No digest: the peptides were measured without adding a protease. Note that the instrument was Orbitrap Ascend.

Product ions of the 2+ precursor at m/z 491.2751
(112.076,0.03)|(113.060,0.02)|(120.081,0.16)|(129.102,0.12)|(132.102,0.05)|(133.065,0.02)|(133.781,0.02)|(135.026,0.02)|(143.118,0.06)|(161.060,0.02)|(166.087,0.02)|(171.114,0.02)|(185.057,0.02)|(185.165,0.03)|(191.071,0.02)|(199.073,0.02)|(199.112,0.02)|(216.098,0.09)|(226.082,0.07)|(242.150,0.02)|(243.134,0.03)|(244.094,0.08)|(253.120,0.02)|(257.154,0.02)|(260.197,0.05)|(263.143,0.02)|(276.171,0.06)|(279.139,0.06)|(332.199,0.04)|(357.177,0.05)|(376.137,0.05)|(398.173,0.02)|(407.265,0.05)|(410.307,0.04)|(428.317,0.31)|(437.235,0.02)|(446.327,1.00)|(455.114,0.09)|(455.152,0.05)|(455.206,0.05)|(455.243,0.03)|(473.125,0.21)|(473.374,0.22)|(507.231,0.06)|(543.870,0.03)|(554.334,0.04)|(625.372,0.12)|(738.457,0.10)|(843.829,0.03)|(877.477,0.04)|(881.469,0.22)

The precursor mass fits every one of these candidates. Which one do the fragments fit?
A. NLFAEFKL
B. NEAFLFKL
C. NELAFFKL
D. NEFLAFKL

Answer: C
The counts of b and y ions that match are 3 for A, 5 for B, 8 for C and 5 for D.

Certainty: 0.99
Ion assignments:
m/z 132.102: y1
m/z 260.197: y2
m/z 407.265: y3
m/z 554.334: y4
m/z 625.372: y5
m/z 738.457: y6
m/z 244.094: b2
m/z 357.177: b3
m/z 226.082: b2-H2O
m/z 216.098: a2
m/z 332.199: LAF internal
m/z 120.081: imm. F